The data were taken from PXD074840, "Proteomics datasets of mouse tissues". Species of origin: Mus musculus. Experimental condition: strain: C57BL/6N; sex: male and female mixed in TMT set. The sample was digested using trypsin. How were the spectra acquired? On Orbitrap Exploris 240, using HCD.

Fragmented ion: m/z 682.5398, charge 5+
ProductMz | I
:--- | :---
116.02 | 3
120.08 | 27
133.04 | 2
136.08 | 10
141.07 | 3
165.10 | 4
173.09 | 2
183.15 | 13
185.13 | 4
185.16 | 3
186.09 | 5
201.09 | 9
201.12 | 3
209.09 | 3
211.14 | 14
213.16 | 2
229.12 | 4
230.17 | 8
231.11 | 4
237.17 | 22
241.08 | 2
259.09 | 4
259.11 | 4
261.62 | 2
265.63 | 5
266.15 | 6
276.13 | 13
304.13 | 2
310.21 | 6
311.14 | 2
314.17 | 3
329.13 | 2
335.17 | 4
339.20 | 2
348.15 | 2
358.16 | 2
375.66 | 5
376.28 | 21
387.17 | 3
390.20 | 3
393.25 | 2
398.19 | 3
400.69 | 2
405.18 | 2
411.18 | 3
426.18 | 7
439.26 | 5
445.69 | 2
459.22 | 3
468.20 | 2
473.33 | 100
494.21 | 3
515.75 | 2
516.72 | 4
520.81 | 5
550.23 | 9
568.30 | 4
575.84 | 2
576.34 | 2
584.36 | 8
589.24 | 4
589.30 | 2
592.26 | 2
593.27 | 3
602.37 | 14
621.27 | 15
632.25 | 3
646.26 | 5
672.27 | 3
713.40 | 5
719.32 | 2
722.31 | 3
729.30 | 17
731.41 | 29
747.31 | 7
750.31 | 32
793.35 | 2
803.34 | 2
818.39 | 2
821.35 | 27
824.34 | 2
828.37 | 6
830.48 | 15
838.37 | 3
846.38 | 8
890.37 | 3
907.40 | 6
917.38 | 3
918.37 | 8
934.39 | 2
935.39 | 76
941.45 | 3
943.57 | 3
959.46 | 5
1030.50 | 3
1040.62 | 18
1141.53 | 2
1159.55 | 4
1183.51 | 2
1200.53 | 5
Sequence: (tmt)-C(cam)C(cam)AEANPPAC(cam)YGTVLAEFQPLVEEPK(tmt) - near certain, 99%
Formula: C144[13C]8H236N34[15N]2O46S3
Mass error: +0.6 ppm
Share of listed intensity explained: 81%
Bonds covered: 14 of 25
Protein match: Albumin (Alb, P07724)
Residues: 384-409
Organism: Mus musculus
Observed mass: 3407.663 Da
Fragment matches:
120.08: imm(F)
133.04: imm(C(cam))
136.08: imm(Y)
173.09: int AE-CO
183.15: int PL-CO
185.13: int LA
185.16: int VL-CO
186.09: int AN
201.09: int AE
201.12: int TV
211.14: int PL
213.16: int VL
229.12: int VE
230.17: whole tag
237.17: y2^2
241.08: int EE-H2O
259.09: int EE
266.15: int PPA
276.13: int FQ
310.21: int PLV
314.17: int LAE
329.13: int PAC(cam)
339.20: int QPL
348.15: int AEF
358.16: int VEE
376.28: y1
387.17: int EFQ-H2O
390.20: b1
405.18: int EFQ
426.18: int PPAC(cam)
439.26: int PLVE
473.33: y2
520.81: y7^2
550.23: b2
568.30: int PLVEE
575.84: y8-H2O^2
576.34: y8-H2O^2 iso1
584.36: y3-H2O
589.24: int PPAC(cam)Y
593.27: a3
602.37: y3
621.27: b3
646.26: int PPAC(cam)YG
713.40: y4-H2O
722.31: a4
731.41: y4
750.31: b4
793.35: a5
803.34: b5-H2O
821.35: b5
830.48: y5
907.40: a6
917.38: b6-H2O
918.37: b6-NH3
935.39: b6
943.57: y6
1040.62: y7
1183.51: b9-NH3
1200.53: b9